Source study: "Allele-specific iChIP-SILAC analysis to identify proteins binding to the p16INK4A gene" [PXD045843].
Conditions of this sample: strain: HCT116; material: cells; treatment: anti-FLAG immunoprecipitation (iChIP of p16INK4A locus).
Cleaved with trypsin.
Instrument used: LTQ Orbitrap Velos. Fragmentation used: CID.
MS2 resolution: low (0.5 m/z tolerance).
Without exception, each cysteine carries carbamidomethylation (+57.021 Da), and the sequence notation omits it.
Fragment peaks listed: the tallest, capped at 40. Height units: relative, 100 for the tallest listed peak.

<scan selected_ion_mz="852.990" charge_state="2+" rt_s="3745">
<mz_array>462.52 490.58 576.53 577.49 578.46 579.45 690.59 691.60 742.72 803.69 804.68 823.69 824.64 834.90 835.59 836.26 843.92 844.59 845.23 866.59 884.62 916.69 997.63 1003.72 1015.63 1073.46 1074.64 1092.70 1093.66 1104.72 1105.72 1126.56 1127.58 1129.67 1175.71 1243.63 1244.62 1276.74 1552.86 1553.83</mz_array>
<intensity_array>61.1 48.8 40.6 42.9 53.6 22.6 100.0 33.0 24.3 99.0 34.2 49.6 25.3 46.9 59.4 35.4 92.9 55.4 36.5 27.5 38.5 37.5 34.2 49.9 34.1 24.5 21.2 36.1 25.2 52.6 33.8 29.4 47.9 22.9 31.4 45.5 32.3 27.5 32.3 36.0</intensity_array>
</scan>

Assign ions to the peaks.
690.59 -> y6, 803.69 -> y7, 843.92 -> precursor-18^2, 462.52 -> y4, 1104.72 -> y10, 1003.72 -> y9, 1243.63 -> b12, 576.53 -> y5, 916.69 -> y8, 1553.83 -> b15 M+1, 997.63 -> b10-18, 804.68 -> y7 M+1, 1015.63 -> b10, 1105.72 -> y10 M+1, 691.60 -> y6 M+1, 1552.86 -> b15, 1244.62 -> b12 M+1, 1175.71 -> y11, 1276.74 -> y12, 1129.67 -> b11

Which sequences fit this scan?
ESVLTATSILNNPIVK(+6.02)
Confidence: good

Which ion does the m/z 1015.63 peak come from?
The peak at m/z 1015.63 belongs to b10, i.e. the first 10 residues (ESVLTATSIL), charge 1+.